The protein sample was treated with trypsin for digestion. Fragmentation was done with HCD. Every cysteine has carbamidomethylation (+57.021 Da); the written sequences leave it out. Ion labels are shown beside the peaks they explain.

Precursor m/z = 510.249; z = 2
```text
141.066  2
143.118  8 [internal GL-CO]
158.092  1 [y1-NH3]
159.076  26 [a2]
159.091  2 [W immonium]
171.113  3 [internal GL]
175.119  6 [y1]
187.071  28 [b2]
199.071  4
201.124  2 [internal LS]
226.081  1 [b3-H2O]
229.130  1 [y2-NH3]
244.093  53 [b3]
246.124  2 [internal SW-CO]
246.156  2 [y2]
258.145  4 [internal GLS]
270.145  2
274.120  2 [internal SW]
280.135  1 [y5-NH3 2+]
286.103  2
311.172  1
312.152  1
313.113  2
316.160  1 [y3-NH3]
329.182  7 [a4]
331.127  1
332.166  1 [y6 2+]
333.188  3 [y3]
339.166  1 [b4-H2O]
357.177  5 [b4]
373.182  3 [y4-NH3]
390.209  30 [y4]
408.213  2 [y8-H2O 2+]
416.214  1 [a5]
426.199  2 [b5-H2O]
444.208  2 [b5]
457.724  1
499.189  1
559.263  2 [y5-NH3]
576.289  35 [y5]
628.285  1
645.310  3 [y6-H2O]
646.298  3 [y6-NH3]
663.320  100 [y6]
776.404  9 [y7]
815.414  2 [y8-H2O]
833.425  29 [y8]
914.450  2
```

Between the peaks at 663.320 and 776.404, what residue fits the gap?
A gap of 113.084 fits leucine or isoleucine (L/I), residue mass 113.084.

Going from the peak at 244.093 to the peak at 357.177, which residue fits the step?
Subtraction gives 113.084, which matches the residue mass of leucine or isoleucine (L/I) (113.084).

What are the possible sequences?
#1 DAGLSWGSAR (very high)

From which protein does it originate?
Sialidase-4 (NEU4, Q8WWR8), residues 131 to 140.

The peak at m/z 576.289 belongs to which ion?
m/z 576.289 represents y5, namely the last 5 residues (WGSAR), charge 1+.